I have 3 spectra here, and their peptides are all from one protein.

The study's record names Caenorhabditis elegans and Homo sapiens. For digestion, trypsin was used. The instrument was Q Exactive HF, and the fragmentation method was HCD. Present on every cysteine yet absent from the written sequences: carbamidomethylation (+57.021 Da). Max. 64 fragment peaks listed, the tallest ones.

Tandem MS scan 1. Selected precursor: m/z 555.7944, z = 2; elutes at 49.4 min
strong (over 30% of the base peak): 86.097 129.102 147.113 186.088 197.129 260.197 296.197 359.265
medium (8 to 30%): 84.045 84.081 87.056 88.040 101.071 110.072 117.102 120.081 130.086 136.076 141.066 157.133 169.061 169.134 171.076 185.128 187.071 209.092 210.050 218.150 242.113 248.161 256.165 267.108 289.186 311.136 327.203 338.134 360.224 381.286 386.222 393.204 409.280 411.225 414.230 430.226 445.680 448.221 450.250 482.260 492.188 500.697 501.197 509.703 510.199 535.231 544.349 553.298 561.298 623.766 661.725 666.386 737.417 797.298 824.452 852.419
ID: ANTSAIAAYTK [confident]
Fragment assignments: imm. K-NH3 = 84.081, imm. L/I = 86.097, imm. N = 87.056, y1-H2O = 129.102, y1-NH3 = 130.086, imm. Y = 136.076, y1 = 147.113, b2-NH3 = 169.061, b2 = 186.088, y2 = 248.161, internal-AIA = 256.165, internal-AIAA = 327.203, y3 = 411.225, y4 = 482.260, y5 = 553.298, y6 = 666.386, y7 = 737.417, y8 = 824.452

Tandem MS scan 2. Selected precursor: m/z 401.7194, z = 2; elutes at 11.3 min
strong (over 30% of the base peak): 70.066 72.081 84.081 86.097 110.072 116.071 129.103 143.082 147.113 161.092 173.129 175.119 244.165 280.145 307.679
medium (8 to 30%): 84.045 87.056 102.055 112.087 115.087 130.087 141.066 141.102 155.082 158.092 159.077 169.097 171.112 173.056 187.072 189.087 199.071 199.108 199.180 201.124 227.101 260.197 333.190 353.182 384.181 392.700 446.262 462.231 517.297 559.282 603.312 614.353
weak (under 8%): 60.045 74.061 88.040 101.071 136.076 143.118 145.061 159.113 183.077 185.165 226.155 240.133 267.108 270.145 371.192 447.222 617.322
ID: STPATTPK [confident]
Fragment assignments: a1 = 60.045, imm. P = 70.066, imm. T = 74.061, imm. K-NH3 = 84.081, y1-H2O = 129.103, y1-NH3 = 130.087, y1 = 147.113, a2 = 161.092, b2 = 189.087, y2-H2O = 226.155, y2 = 244.165, internal-TPA = 270.145, y6 2+ = 307.679, internal-TPAT = 371.192, y4 = 446.262, y5 = 517.297, y6 = 614.353

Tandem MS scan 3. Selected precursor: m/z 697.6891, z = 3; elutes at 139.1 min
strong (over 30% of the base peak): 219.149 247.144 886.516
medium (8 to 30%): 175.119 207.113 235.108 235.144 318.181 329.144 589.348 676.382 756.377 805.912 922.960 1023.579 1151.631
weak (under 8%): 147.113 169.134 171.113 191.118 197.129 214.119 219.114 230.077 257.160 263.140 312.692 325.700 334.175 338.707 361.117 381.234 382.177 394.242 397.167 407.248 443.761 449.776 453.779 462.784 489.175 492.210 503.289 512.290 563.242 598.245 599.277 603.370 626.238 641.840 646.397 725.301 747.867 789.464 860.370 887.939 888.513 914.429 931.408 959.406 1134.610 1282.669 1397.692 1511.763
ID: VFAYVNDMQHPLSPFAVR [confident]
Fragment assignments: internal-AV = 171.113, y1 = 175.119, internal-FA-CO = 191.118, internal-AY-CO = 207.113, internal-VN = 214.119, internal-FA = 219.114, a2 = 219.149, internal-ND = 230.077, internal-AY = 235.108, internal-YV-CO = 235.144, b2 = 247.144, y2-NH3 = 257.160, internal-YV = 263.140, b3 = 318.181, internal-VND = 329.144, internal-AYV = 334.175, internal-NDM = 361.117, internal-FAY = 382.177, internal-MQH = 397.167, y8 2+ = 443.761, internal-NDMQ = 489.175, internal-YVND = 492.210, y9-H2O 2+ = 503.289, y9 2+ = 512.290, y5 = 589.348, y11 2+ = 641.840, y6 = 676.382, y13-NH3 2+ = 747.867, y13 2+ = 756.377, y7 = 789.464, y14 2+ = 805.912, y8 = 886.516, y16 2+ = 922.960, y9 = 1023.579, y10-NH3 = 1134.610, y10 = 1151.631, y11 = 1282.669, y12 = 1397.692

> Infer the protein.
Calponin-homology (CH) domain-containing protein (fln-2, D0VWL6, Caenorhabditis elegans).